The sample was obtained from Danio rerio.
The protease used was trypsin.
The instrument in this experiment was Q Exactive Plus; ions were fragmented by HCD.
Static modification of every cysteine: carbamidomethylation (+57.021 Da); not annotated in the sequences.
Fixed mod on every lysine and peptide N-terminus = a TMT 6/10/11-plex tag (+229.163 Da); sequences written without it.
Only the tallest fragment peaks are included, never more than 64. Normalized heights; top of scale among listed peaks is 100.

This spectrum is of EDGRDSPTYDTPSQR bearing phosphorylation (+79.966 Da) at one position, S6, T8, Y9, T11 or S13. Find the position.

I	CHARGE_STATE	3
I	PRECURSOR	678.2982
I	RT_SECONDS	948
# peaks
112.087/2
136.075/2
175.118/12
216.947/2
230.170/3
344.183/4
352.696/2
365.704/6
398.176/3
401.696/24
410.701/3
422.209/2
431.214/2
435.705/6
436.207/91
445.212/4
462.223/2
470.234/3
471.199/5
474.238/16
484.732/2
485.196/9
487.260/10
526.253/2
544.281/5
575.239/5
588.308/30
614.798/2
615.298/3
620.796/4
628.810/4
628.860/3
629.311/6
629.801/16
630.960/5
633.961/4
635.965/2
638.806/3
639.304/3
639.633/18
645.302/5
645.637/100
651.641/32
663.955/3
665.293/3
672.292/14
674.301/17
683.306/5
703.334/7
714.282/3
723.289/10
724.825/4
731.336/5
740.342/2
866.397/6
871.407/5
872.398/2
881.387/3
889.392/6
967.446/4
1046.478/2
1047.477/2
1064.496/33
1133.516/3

The answer is S6, corresponding to EDGRDS(ph)PTYDTPSQR. A modification at S6 accounts for b6(2+) at 485.196, y8 at 967.446 and y9 at 1064.496, whereas one at T8 does not. A fit to b6(2+) at 485.196, y7 at 866.397 and y9 at 1064.496 is obtained with S6 and not with Y9. When tested against y5 at 588.308, b10(2+) at 723.289 and y9 at 1064.496, the placement at S6 holds and the placement at T11 does not.

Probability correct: 99%
Fragment ions:
112.087 imm. R-17
136.075 imm. Y
175.118 y1
230.170 cleaved tag
344.183 b4(2+)
401.696 b5(2+)
436.207 b6-98(2+)
470.234 y4-17
474.238 b2
484.732 b7-98(2+)
485.196 b6(2+)
487.260 y4
575.239 b8-18(2+)
588.308 y5
645.637 precursor-98(3+)
672.292 precursor-18(3+)
674.301 b10-98(2+)
703.334 y6
714.282 b10-18(2+)
723.289 b10(2+)
724.825 b11-98(2+)
731.336 y13-98(2+)
866.397 y7
871.407 b6-98
967.446 y8
1046.478 y9-18
1047.477 y9-17
1064.496 y9
1133.516 y10-98